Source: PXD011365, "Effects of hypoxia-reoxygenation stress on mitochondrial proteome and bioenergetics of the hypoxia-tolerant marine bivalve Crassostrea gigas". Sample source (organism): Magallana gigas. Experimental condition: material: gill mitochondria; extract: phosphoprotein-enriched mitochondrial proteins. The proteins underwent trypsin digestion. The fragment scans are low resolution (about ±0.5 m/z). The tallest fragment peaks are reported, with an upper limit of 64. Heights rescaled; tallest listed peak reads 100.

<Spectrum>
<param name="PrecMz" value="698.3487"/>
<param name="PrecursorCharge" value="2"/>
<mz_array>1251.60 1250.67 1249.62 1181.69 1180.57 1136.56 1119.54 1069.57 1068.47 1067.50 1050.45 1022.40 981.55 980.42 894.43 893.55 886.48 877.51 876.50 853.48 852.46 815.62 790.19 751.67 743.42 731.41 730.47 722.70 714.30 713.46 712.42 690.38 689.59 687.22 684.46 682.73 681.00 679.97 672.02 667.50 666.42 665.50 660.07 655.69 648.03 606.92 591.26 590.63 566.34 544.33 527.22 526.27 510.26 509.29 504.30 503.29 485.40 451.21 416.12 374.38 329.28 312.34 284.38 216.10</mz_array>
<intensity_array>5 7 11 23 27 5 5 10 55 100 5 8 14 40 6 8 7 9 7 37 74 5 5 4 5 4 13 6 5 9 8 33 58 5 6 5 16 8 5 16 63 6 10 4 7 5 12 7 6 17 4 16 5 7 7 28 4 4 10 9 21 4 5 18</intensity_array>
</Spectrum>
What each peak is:
ion	m/z
y3	374.38
y4	503.29
y5	666.42
y6	852.46
y7	980.42
y8	1067.50
y9	1180.57
y9++	591.26
y10++	648.03
b2	216.10
b3	329.28
b4	416.12
b5	544.33
b6	730.47
b7	893.55
b8	1022.40
b9	1136.56
b10	1249.62
y4-H2O	485.40
y8-NH3	1050.45
b5-H2O	526.27
b6-H2O	712.42
b7-NH3	876.50
b9-NH3	1119.54
prec-H2O++	689.59
y4 isotope	504.30
y5 isotope	667.50
b6 isotope	731.41
y6 isotope	853.48
b7 isotope	894.43
y7 isotope	981.55
y8 isotope	1068.47
y9 isotope	1181.69
b10 isotope	1250.67
Candidate: TNISQWYENIK
Probability correct: 99%
Modified residues: none; Molecular formula: C63H94N16O20; Calculated mass: 1394.6830 Da; Precursor mass error: -0.1 ppm; Matched intensity: 78%; Bond coverage: 10 of 10; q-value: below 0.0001; Protein: Translocator protein (A0A8W8J4P6); Residues whose order the peaks leave open: none